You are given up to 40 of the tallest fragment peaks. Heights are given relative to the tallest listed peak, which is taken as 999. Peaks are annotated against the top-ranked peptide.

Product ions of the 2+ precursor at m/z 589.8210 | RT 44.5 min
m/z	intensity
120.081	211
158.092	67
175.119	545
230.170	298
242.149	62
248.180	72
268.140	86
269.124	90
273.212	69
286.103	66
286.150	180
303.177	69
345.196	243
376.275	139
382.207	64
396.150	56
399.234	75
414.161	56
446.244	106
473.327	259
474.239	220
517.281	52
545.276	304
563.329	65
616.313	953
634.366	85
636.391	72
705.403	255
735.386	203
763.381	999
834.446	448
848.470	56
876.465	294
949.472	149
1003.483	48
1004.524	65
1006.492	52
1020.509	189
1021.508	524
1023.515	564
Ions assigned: {"175.119": "y1", "303.177": "y2", "563.329": "y4", "634.366": "y5", "705.403": "y6", "834.446": "y7", "345.196": "b1", "474.239": "b2", "545.276": "b3", "616.313": "b4", "763.381": "b5", "876.465": "b6", "1004.524": "b7", "158.092": "y1-NH3", "286.150": "y2-NH3", "399.234": "y3-NH3", "446.244": "a2", "517.281": "a3", "735.386": "a5", "848.470": "a6", "242.149": "int. LQ", "120.081": "F immonium", "230.170": "intact tag"}
Sequences that fit:
  (+229.16)-DEAAFLQR	0.99
Monoisotopic mass: 1177.6294 Da
Precursor mass error: -1.7 ppm
Share of listed intensity explained: 70%
Bonds covered: 7 of 7
Taxon: Drosophila melanogaster

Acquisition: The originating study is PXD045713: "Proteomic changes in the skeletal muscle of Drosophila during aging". The sample was obtained from Drosophila melanogaster. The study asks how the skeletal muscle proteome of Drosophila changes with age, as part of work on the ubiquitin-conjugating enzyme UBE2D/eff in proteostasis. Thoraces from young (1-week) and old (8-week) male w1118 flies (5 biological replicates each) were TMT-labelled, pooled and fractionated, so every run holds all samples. Experimental condition: run type: fraction series; strain: w1118; material: thorax (skeletal muscle), male; mixed conditions: age 1 week and 8 weeks; fraction: 5. The proteins had been digested by trypsin. Instrument = Orbitrap Fusion; fragmentation = HCD.